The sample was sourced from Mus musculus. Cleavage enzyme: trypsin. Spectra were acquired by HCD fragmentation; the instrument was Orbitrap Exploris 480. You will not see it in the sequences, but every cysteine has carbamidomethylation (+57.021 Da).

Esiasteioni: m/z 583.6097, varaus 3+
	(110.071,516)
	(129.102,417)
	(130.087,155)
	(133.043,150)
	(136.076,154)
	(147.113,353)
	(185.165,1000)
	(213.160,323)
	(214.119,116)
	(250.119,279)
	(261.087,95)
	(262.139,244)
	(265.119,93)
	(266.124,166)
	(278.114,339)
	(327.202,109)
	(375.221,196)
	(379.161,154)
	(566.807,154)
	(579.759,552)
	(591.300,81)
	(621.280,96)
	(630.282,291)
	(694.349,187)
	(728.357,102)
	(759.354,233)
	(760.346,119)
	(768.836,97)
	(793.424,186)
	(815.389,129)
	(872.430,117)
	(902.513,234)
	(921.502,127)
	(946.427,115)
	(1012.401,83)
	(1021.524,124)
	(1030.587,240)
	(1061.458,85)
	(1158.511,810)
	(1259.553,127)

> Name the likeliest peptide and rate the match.
  IVNYTPDMSHSEVEK, firm

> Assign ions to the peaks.
110.071 (immonium H), 129.102 (y1-H2O), 130.087 (y1-NH3), 136.076 (immonium Y), 147.113 (y1), 185.165 (a2), 213.160 (b2), 214.119 (internal VN), 250.119 (internal NY-CO), 265.119 (internal YT), 278.114 (internal NY), 327.202 (b3), 375.221 (y3), 379.161 (internal NYT), 579.759 (b10^2), 591.300 (y5), 621.280 (y11-H2O^2), 630.282 (y11^2), 728.357 (y6), 768.836 (y13^2), 815.389 (y7), 946.427 (y8), 1061.458 (y9), 1158.511 (b10), 1259.553 (y11)
Looks chimeric with: HQESVLVLDK, charge 2, m/z 584.32; its peaks: 262.139 (y2), 266.124 (b2), 694.349 (b6), 793.424 (b7), 902.513 (y8), 1021.524 (b9)